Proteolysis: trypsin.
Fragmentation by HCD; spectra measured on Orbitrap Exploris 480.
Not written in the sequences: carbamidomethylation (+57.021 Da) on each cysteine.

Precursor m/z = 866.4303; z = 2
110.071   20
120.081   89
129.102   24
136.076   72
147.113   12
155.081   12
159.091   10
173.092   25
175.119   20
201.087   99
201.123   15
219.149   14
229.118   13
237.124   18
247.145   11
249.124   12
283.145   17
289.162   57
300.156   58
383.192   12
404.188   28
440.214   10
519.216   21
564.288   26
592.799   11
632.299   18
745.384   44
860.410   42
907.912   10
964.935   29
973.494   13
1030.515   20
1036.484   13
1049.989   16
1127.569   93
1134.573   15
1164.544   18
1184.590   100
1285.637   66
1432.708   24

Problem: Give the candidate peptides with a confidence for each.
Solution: AEVFTGPGLDLLDDNR (0.99)

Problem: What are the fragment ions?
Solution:
Imm-F: 120.081
internal-GP: 155.081
a2: 173.092
y1: 175.119
b2: 201.087
internal-EV-CO: 201.123
internal-VF-CO: 219.149
internal-EV: 229.118
internal-VF: 247.145
internal-FT: 249.124
y2: 289.162
b3: 300.156
internal-PGLD: 383.192
y3: 404.188
y4: 519.216
y10++: 564.288
y11++: 592.799
y5: 632.299
y6: 745.384
y7: 860.410
y8: 973.494
y9: 1030.515
y10: 1127.569
y11: 1184.590
y12: 1285.637
y13: 1432.708

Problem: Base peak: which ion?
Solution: mz=1184.590; ion=y11; description=the last 11 residues (GPGLDLLDDNR), charge 1+

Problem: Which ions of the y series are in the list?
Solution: y1, y2, y3, y4, y5, y6, y7, y8, y9, y10, y11, y12 and y13.